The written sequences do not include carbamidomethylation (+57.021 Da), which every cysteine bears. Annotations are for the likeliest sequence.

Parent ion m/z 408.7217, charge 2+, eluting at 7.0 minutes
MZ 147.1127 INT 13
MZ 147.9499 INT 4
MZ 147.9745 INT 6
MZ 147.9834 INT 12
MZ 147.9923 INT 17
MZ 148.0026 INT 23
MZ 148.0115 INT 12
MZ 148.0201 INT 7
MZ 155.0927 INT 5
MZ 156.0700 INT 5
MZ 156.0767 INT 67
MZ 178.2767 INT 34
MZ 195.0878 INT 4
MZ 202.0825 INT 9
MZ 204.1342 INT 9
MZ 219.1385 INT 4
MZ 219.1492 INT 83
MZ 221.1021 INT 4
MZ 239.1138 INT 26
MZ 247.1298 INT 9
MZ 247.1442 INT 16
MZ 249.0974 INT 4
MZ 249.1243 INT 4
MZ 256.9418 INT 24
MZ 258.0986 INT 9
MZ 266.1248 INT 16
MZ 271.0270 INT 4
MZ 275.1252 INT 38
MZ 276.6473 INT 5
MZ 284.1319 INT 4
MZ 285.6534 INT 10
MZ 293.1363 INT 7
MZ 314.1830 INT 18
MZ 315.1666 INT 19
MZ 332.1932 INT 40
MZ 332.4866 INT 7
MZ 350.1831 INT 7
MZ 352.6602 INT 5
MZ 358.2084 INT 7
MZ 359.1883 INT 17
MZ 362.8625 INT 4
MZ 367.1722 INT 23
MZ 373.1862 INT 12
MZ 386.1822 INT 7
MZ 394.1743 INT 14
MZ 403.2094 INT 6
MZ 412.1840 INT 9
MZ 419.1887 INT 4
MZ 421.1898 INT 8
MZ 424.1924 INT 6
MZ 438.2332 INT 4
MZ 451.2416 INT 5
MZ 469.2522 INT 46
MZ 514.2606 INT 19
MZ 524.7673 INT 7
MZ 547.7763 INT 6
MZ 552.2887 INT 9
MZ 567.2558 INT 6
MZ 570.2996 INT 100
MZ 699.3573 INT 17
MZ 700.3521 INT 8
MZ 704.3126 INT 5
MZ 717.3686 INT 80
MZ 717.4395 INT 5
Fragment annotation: y1+ at 147.1127, y2+ at 204.1342, y3+ at 332.1932, y4+ at 469.2522, y5+ at 570.2996, y5++ at 285.6534, y6+ at 717.3686, y6++ at 359.1883, b2+ at 247.1442, y3-H2O+ at 314.1830, y3-NH3+ at 315.1666, y4-H2O+ at 451.2416, y5-H2O+ at 552.2887, y5-H2O++ at 276.6473, y6-H2O+ at 699.3573, y6-H2O++ at 350.1831, a2+ at 219.1492, internal TH-H2O at 221.1021, internal TH at 239.1138, internal FT at 249.1243, internal HQ at 266.1248, internal THQ at 367.1722, internal FTH at 386.1822, internal THQG at 424.1924
ID: VFTHQGK (confidence 99%)
PTMs: none
Elemental formula: C37H57N11O10
Theoretical neutral mass: 815.4290 Da
Precursor error: -0.2 ppm
Intensity explained: 56%
Bonds covered: 6 of 6
Organism: Homo sapiens
Observed mass: 815.429 Da

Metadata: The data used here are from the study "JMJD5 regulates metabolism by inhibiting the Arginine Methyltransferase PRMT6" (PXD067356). The study covers Homo sapiens and Mus musculus. Sample conditions: genotype: JMJD5 catalytically dead mutant. Enzyme used for proteolysis: trypsin. Acquisition: HCD on Orbitrap Fusion Lumos.